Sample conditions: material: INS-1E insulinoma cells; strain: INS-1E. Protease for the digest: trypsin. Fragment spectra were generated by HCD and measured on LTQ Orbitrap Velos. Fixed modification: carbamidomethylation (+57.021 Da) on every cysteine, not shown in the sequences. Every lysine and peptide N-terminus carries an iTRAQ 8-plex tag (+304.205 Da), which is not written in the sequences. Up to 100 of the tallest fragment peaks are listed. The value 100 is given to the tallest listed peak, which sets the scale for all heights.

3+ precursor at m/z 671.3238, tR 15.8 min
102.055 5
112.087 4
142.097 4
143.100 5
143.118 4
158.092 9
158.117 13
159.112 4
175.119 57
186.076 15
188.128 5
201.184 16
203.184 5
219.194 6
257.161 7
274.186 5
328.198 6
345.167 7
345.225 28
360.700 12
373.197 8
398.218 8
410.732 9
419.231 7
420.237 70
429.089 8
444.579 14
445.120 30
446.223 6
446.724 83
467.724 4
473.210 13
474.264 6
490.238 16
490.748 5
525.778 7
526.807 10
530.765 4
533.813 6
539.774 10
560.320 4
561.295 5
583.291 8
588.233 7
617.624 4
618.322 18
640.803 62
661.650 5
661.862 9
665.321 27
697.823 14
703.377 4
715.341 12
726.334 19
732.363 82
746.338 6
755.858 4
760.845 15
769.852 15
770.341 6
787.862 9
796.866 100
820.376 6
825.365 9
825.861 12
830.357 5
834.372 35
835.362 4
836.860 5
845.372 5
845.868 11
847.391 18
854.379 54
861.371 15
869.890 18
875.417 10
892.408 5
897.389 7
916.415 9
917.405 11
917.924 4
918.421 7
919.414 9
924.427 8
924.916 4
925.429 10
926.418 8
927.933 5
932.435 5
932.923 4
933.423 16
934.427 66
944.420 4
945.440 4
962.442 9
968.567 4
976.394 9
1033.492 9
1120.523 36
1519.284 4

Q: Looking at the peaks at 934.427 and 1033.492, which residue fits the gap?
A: The residue mass of valine (V) is 99.068, which matches the gap of 99.065.

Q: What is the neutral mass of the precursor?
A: Using (m/z − 1.00728) × 3, the mass is 2010.950 Da.

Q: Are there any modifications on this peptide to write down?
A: No modification to report.

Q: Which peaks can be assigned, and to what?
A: 175.119 y1, 274.186 y2, 345.225 y3, 474.264 y4, 561.295 y5, 618.322 y6, 732.363 y7, 847.391 y8, 934.427 y9, 1033.492 y10, 1120.523 y11, 796.866 y16^2, 420.237 b1, 360.700 b4^2, 446.724 b6^2, 490.238 b7^2, 539.774 b8^2, 583.291 b9^2, 640.803 b10^2, 697.823 b11^2, 726.334 b12^2, 769.852 b13^2, 834.372 b14^2, 869.890 b15^2, 919.414 b16^2, 158.092 y1-NH3, 257.161 y2-NH3, 328.198 y3-NH3, 715.341 y7-NH3, 830.357 y8-NH3, 916.415 y9-H2O, 917.405 y9-NH3, 787.862 y16-H2O^2, 703.377 b4-NH3, 875.417 b6-NH3, 962.442 b7-NH3, 530.765 b8-H2O^2, 760.845 b13-H2O^2, 825.365 b14-H2O^2, 825.861 b14-NH3^2, 861.371 b15-NH3^2, 665.321 parent-H2O^3, 102.055 Imm-E, 112.087 Imm-R-NH3, 490.748 b7^2 M+1, 770.341 b13^2 M+1, 918.421 y9-NH3 M+1

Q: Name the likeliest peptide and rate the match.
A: DSGRGDSVSDNGSEAVR (99%)

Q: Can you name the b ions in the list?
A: b1, b4, b6, b7, b8, b9, b10, b11, b12, b13, b14, b15 and b16.

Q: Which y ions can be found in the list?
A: y1, y2, y3, y4, y5, y6, y7, y8, y9, y10, y11 and y16.